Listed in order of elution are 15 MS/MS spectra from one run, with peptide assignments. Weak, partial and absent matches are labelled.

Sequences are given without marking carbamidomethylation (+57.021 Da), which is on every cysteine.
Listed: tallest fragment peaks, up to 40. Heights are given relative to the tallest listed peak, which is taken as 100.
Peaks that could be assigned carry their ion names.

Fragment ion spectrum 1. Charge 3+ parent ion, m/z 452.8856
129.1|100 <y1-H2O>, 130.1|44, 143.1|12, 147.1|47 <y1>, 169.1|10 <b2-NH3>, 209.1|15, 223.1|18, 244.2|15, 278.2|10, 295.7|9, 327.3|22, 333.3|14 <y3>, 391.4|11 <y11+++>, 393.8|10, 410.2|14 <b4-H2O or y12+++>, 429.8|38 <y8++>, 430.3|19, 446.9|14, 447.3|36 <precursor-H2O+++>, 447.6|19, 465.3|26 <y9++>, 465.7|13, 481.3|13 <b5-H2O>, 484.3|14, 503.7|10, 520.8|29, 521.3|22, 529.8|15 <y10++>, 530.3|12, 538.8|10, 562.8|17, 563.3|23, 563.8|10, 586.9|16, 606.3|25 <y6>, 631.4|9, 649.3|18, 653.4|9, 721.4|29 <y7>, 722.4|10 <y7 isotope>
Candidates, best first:
- QGLEAHDGTDSVK (0.99)

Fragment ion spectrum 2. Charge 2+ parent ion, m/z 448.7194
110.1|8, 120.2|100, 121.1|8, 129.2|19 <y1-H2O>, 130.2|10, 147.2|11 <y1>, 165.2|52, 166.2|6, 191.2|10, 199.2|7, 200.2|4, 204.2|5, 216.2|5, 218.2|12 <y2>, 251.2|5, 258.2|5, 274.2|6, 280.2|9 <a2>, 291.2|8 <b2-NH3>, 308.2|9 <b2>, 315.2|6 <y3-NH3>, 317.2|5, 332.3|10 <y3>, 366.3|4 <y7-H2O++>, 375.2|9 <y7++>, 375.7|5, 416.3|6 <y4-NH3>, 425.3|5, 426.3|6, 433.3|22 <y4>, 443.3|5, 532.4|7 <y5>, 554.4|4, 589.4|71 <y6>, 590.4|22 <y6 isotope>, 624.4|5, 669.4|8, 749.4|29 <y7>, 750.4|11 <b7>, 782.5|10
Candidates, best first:
- FCGVTNAK (0.99)

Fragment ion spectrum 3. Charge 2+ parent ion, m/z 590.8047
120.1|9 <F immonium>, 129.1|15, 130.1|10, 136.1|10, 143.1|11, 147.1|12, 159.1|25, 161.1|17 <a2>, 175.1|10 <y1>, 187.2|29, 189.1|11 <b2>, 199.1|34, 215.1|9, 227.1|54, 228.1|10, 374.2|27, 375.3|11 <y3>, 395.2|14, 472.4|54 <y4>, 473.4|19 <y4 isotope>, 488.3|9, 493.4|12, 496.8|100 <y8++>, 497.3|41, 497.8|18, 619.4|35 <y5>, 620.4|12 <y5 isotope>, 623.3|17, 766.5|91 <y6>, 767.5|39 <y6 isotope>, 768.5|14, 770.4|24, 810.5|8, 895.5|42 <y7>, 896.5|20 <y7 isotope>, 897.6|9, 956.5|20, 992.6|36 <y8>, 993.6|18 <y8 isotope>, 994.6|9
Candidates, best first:
- TSPEFFPSIR (0.99)

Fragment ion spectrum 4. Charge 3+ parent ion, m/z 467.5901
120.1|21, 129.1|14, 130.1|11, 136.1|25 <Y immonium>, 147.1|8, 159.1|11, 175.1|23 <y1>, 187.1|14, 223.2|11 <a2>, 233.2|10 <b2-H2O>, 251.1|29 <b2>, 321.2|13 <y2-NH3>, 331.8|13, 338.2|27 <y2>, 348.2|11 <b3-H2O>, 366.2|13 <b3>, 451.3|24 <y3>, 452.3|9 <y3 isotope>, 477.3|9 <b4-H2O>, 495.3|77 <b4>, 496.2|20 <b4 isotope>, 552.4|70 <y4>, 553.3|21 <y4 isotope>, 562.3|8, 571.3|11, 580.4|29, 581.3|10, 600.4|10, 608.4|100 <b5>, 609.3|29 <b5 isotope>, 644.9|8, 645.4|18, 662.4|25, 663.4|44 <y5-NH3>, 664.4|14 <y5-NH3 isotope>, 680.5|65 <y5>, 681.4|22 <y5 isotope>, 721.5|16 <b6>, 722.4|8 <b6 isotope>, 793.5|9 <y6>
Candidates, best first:
- HLDEILQTIYR (0.99)

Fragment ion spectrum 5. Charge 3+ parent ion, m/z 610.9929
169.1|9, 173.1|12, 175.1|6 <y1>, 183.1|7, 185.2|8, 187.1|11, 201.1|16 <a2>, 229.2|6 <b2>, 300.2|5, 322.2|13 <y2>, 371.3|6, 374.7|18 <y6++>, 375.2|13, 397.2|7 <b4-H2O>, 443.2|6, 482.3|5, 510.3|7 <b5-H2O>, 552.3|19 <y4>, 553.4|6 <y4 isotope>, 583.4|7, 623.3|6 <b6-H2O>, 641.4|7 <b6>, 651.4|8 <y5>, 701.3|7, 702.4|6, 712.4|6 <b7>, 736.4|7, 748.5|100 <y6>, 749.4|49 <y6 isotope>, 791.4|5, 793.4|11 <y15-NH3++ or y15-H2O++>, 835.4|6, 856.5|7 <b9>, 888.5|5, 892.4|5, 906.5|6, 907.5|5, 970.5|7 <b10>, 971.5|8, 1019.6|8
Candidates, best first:
- EVGEILASGNIPVTEFR (0.99)

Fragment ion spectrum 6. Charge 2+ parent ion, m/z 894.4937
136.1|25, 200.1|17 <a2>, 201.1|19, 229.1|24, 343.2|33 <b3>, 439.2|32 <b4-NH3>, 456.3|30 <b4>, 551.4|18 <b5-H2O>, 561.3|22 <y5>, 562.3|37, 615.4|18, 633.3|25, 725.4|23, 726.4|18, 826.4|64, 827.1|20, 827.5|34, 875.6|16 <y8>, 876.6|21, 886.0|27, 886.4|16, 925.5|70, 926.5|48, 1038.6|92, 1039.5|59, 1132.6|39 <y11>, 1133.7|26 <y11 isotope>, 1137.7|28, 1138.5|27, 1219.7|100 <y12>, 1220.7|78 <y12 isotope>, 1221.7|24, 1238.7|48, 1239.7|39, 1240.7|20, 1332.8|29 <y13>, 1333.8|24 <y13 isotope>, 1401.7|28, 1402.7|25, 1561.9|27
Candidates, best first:
- QVDLISGTVSNISVIDK (0.90)

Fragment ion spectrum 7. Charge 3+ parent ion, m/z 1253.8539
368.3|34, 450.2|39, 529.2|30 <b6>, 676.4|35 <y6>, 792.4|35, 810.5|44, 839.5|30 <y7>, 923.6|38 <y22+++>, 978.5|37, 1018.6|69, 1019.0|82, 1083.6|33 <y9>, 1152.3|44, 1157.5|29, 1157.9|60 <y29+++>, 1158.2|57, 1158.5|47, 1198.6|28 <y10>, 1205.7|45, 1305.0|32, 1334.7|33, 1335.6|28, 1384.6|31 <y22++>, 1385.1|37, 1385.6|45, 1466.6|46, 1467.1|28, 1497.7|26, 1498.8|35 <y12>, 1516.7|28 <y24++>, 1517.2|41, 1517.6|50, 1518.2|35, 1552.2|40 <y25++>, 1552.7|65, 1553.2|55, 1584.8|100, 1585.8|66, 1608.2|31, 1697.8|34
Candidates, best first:
- DSSPAAQATYCAEDQGMYWEYHDMLYNAQESK (0.90)

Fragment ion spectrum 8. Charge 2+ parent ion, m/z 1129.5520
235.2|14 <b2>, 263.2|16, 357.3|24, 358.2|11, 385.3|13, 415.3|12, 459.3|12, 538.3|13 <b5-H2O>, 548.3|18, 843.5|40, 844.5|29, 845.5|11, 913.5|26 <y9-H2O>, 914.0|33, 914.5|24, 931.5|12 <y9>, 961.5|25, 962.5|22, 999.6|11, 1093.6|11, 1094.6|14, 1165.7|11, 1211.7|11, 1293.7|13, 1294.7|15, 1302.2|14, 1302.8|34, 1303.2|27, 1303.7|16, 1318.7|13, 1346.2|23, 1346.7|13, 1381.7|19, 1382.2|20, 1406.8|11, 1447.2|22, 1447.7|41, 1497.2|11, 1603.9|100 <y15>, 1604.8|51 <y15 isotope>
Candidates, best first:
- FSYASVPMDESLAEASVDLVK (0.60)

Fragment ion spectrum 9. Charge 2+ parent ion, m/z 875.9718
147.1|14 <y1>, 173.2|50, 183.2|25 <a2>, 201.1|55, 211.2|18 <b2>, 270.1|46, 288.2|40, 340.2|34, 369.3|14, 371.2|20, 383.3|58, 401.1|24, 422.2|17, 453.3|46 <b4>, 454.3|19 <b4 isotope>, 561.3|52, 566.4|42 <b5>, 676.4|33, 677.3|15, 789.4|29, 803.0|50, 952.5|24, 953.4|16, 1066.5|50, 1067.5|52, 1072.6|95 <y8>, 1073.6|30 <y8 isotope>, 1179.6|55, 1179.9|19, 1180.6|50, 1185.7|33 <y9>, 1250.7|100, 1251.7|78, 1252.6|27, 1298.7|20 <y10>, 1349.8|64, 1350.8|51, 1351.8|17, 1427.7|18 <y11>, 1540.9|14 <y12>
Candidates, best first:
- IPIEIIPMEEYYLK (0.90)
- SISIVALNYLDGLEDK picked at isotope +1 (0.05)
Another sequence also explains some of the peaks.

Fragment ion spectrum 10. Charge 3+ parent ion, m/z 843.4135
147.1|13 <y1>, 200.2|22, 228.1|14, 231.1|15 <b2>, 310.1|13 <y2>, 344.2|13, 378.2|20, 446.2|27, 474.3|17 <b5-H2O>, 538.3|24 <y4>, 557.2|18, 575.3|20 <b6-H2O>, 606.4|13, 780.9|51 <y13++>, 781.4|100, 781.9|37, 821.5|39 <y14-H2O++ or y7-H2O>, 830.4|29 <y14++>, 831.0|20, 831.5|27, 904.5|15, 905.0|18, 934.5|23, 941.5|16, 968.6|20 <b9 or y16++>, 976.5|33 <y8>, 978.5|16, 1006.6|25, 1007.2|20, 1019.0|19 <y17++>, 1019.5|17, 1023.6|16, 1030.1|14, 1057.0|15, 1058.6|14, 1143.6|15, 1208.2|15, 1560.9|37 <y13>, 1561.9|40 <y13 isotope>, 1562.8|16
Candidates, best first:
- ETGGFTEFVPLNFIHTEAPMYK (0.90)

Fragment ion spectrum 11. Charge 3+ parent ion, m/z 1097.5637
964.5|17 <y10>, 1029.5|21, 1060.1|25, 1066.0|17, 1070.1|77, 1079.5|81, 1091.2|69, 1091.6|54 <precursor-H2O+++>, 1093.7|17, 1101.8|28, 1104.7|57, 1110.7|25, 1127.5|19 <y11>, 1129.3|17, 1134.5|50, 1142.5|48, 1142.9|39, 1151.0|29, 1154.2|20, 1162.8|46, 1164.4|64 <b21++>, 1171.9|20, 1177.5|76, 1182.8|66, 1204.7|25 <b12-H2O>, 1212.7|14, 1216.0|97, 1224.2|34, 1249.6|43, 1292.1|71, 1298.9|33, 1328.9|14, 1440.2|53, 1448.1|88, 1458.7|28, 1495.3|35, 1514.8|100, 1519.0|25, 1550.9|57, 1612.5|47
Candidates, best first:
- IGLVINSPNQSVTLQELDEIYSTASESGIGR (0.60)

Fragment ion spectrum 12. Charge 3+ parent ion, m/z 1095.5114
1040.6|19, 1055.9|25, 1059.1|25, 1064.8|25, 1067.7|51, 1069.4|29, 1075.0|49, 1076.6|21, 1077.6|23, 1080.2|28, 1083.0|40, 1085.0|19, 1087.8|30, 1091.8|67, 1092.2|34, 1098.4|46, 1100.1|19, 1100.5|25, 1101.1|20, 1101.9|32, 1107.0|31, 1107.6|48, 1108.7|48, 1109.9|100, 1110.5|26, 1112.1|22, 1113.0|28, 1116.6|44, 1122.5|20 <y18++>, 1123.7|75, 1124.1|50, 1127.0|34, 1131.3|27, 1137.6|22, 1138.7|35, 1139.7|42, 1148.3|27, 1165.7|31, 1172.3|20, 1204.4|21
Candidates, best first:
- ILFVDLDPQCNLTSCICTDDELDTLWK (0.60)

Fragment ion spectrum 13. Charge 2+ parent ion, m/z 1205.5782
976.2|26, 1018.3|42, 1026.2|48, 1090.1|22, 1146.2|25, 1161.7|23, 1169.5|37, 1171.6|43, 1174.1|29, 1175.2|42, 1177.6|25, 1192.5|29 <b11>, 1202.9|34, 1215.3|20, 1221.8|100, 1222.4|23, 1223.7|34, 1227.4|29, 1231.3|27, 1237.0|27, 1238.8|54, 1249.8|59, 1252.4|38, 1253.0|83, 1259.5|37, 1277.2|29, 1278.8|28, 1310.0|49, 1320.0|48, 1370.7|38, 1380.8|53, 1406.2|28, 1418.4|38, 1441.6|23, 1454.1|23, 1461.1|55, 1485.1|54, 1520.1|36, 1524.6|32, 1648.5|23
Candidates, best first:
- SFGEMDEIAPDAGIFELDVNIK (0.60)

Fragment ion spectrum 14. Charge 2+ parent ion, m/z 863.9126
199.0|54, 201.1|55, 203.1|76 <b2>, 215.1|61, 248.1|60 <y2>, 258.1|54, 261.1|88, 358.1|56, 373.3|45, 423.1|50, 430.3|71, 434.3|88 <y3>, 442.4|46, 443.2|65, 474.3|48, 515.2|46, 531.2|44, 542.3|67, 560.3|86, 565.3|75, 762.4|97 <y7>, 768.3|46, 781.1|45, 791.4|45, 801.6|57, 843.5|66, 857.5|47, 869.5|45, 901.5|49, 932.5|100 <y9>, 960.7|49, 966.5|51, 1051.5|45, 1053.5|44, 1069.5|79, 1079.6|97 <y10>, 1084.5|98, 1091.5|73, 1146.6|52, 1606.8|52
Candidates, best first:
- MANDSEFGLGASIWTK (0.90)

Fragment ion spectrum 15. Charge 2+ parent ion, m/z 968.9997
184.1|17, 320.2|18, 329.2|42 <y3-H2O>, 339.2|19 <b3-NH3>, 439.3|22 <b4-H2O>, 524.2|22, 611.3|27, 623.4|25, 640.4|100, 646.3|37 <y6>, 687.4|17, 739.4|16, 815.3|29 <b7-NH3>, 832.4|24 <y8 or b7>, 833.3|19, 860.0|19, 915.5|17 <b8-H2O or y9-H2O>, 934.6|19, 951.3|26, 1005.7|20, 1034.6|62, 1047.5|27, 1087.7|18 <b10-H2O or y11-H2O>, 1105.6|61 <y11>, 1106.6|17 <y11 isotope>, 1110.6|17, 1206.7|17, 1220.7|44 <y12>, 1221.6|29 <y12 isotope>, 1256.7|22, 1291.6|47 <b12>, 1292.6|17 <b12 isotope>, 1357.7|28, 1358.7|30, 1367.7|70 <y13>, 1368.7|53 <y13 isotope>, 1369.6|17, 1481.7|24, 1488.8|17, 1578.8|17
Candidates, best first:
- LQNTLFDTATGEVSIEAK (0.90)

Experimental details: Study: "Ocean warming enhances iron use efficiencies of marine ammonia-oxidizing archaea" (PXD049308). Species of origin: Nitrosopumilus maritimus SCM1. Experimental condition: strain: SCM1; material: whole cells; medium: trace metal clean medium with 1 mM ammonia. Proteins were proteolysed with trypsin. Instrument: Orbitrap Fusion. Expect fragment mass errors of up to 0.5 m/z.